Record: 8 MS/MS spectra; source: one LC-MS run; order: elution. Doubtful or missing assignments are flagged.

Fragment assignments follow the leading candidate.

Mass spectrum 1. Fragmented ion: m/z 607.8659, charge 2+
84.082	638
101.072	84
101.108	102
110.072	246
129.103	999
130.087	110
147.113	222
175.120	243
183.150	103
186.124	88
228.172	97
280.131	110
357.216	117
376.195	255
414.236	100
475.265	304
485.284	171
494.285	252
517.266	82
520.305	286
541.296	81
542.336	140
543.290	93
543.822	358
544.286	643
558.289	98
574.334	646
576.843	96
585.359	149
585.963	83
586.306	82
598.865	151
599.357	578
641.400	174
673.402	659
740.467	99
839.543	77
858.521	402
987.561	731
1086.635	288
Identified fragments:
84.082: imm. K-NH3
101.108: a1
175.120: y1
228.172: b2
357.216: b3
376.195: y3
414.236: internal VEK[+57.0215]
475.265: y4
485.284: y8-H2O²⁺
494.285: y8²⁺
542.336: b4
543.822: y9²⁺
574.334: y5
598.865: precursor-H2O²⁺
599.357: precursor-NH3²⁺
641.400: b5
673.402: y6
740.467: b6
839.543: b7
858.521: y7
987.561: y8
1086.635: y9
Top hit: KVEK[+57.0215]VVVSNR (75%)

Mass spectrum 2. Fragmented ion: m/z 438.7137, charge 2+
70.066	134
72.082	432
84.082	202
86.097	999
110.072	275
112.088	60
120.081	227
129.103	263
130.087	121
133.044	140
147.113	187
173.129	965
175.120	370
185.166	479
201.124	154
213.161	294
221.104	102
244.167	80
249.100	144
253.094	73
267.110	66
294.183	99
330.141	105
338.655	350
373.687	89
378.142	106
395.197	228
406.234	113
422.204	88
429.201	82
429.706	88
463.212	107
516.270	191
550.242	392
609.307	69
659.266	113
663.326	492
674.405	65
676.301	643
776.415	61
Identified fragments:
86.097: imm. L/I
110.072: imm. H
112.088: imm. R-NH3
173.129: a2
175.120: y1
201.124: b2
330.141: y5-NH3²⁺
338.655: y5²⁺
395.197: y6²⁺
429.706: precursor-H2O²⁺
659.266: y5-NH3
676.301: y5
Top hit: SLRC[+47.9847]GHR (70%)

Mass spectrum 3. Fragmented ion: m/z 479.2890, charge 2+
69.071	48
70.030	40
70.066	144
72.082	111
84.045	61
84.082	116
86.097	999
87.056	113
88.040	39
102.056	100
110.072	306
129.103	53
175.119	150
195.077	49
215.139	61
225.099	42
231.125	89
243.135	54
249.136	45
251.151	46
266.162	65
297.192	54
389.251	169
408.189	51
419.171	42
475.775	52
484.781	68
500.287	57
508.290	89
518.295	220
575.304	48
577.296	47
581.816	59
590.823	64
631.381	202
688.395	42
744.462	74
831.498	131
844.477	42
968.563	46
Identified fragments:
72.082: imm. V
84.045: imm. E-H2O
84.082: imm. K-NH3
86.097: imm. L/I
102.056: imm. E
129.103: y1-H2O
575.304: y5
688.395: y6
844.477: y8
Top hit: LGVIIEEGK (65%)

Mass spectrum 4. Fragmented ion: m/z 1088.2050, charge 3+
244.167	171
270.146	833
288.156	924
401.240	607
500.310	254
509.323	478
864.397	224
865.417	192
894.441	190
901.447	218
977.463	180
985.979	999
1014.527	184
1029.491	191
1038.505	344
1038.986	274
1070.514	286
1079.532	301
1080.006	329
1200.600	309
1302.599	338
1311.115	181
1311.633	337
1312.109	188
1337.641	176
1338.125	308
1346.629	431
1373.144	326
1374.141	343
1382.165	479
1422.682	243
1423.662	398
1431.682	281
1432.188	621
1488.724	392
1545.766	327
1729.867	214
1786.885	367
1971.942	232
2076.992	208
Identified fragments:
244.167: y2
270.146: b3-H2O
288.156: b3
401.240: b4
500.310: b5
509.323: y4
865.417: y16²⁺
901.447: y8
985.979: y18-H2O²⁺
1014.527: y9
1029.491: y19-H2O²⁺
1038.505: y19²⁺
1200.600: y11
1302.599: y24-NH3²⁺
1311.115: y24²⁺
1337.641: y25-H2O²⁺
1338.125: y25-NH3²⁺
1346.629: y25²⁺
1373.144: y26-H2O²⁺
1382.165: y26²⁺
1422.682: y27-H2O²⁺
1431.682: y27²⁺
1432.188: y27²⁺ isotope
1545.766: y14
1729.867: y16
1786.885: y17
1971.942: y18-NH3
Top hit: SSIIVAADESTISW[+15.9949]GPSPTFGELGYGDHKPK (40%)

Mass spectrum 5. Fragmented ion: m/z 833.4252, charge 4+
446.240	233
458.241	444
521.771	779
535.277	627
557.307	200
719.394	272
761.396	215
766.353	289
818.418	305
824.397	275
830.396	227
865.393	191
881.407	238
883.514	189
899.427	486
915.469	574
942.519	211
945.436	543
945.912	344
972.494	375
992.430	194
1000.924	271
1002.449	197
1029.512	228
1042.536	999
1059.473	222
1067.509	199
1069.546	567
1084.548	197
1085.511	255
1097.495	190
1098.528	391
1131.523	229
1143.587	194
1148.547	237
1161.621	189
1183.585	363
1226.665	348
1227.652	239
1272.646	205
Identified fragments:
458.241: y10²⁺
535.277: y12²⁺
557.307: y6
761.396: y8
818.418: y9
915.469: y10
972.494: y11
1069.546: y12
1131.523: b9-NH3
1148.547: b9
1183.585: y14
Top hit: RKELEQVC[+47.9847]NPIISGLYQGAGGPGPGGFGAQGPK (35%)

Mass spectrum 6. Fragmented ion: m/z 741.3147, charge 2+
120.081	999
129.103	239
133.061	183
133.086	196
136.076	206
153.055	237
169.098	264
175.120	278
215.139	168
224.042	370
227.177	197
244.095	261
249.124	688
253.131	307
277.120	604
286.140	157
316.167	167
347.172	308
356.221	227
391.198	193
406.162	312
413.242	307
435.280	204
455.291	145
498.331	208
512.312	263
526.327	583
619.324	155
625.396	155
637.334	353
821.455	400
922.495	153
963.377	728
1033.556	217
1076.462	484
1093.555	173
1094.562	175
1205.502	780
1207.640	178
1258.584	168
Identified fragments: -
Top hit: unidentified

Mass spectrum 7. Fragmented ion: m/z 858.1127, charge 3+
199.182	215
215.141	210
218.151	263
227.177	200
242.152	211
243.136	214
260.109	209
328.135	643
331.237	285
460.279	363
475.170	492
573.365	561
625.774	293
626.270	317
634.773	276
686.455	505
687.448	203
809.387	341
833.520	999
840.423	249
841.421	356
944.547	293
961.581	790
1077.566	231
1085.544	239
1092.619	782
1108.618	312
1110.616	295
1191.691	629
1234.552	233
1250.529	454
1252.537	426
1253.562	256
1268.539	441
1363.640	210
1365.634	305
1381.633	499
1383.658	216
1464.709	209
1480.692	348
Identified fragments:
199.182: internal IL-CO
215.141: internal TI
218.151: y2
227.177: internal IL
243.136: internal LE
260.109: internal MQ
328.135: b3
331.237: y3
460.279: y4
475.170: b4
573.365: y5
625.774: b11-H2O²⁺
626.270: b11-NH3²⁺
634.773: b11²⁺
686.455: y6
833.520: y7
944.547: y8-NH3
961.581: y8
1092.619: y9
1191.691: y10
1250.529: b11-H2O
1268.539: b11
1381.633: b12
1480.692: b13
Top hit: C[+39.9949]ALM[+15.9949]EQVAHQTIVMQFILELAK (70%)

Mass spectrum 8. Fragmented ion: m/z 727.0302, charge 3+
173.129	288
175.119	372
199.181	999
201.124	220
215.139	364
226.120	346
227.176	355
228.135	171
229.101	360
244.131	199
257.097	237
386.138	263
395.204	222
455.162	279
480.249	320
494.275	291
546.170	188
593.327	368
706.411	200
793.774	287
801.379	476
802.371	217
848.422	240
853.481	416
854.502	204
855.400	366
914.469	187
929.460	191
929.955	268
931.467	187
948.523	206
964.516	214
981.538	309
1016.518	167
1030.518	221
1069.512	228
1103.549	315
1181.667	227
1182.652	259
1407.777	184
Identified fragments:
229.101: a2
257.097: b2
386.138: b3
480.249: y4
546.170: b4
593.327: y5
706.411: y6
853.481: y7
964.516: y8-NH3
981.538: y8
1181.667: y10
Top hit: C[+39.9949]IEC[+57.0215]VQPQSLQFIIDAFK (75%)

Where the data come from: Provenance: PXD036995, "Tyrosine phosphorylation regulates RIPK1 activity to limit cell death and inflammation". Sample organism: Homo sapiens. Conditions of this sample: strain: HEK293T; material: cells; genotype: overexpression of Flag-tagged human RIPK1; treatment: anti-Flag pull-down of Flag-RIPK1; extract: anti-Flag immunoprecipitate, in-gel tryptic digest. Protease used: trypsin. Recorded with HCD fragmentation (instrument: Orbitrap Fusion).